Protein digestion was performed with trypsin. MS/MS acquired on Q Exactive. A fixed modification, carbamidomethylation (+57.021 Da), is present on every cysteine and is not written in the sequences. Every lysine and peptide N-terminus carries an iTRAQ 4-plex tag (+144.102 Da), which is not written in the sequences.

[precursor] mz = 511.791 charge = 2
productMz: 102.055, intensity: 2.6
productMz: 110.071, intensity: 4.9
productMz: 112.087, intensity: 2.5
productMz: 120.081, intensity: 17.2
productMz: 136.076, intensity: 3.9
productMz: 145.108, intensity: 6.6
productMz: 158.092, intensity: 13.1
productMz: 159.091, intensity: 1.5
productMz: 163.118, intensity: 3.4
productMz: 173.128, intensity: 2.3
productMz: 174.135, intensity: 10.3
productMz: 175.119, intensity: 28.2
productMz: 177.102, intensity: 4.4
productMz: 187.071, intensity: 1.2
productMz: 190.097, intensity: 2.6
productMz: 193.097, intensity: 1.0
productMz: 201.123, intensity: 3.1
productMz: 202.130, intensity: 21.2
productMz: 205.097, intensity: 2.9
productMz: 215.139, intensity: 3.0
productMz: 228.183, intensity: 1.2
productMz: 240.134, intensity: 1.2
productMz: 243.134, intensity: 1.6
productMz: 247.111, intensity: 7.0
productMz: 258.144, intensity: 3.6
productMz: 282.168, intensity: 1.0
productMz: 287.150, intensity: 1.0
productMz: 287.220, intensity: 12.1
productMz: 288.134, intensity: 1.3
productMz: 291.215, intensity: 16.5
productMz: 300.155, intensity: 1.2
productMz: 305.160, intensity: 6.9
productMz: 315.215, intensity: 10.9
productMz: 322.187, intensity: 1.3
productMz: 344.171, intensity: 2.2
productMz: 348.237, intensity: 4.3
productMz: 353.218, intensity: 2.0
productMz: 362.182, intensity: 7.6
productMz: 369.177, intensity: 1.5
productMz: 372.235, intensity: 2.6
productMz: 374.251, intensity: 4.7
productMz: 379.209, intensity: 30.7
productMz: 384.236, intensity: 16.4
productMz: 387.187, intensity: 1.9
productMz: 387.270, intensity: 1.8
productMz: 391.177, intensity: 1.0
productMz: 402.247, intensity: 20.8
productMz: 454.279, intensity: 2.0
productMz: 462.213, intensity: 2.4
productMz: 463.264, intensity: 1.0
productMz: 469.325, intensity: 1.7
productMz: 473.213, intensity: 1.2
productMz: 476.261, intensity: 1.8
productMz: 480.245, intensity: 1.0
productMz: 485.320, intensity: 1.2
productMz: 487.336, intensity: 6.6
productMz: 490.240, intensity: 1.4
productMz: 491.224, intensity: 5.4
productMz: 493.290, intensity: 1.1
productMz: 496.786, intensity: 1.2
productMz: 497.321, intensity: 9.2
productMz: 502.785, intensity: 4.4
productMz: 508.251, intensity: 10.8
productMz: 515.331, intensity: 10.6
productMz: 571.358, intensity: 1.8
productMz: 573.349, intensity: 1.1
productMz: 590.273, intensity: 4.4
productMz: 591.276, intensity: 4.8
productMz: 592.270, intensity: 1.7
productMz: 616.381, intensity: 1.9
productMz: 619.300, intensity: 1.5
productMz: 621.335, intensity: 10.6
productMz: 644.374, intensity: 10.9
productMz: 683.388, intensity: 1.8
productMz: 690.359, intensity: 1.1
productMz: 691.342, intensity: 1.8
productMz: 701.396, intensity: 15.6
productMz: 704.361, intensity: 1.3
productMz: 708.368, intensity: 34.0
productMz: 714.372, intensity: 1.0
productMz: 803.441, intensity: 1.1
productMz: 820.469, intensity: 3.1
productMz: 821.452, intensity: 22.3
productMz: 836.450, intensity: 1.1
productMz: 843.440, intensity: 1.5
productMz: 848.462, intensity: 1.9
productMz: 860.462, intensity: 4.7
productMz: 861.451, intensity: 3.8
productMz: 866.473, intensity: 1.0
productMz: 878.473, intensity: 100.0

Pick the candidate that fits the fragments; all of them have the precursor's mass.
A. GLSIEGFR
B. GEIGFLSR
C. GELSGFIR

The answer is GLSIEGFR, option A.

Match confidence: 0.99
Peak assignments: 175.119 = y1, 322.187 = y2, 379.209 = y3, 508.251 = y4, 621.335 = y5, 708.368 = y6, 821.452 = y7, 202.130 = b1, 315.215 = b2, 402.247 = b3, 515.331 = b4, 644.374 = b5, 701.396 = b6, 848.462 = b7, 158.092 = y1-17, 305.160 = y2-17, 362.182 = y3-17, 490.240 = y4-18, 491.224 = y4-17, 690.359 = y6-18, 691.342 = y6-17, 803.441 = y7-18, 384.236 = b3-18, 497.321 = b4-18, 683.388 = b6-18, 174.135 = a1, 287.220 = a2, 374.251 = a3, 487.336 = a4, 616.381 = a5, 820.469 = a7, 502.785 = precursor-18^2+, 173.128 = LS-28 internal, 177.102 = GF-28 internal, 187.071 = EG internal, 201.123 = LS internal, 205.097 = GF internal, 215.139 = IE-28 internal, 243.134 = IE internal, 300.155 = IEG internal, 387.187 = SIEG internal, 102.055 = imm(E), 112.087 = imm(R-17), 120.081 = imm(F), 145.108 = whole tag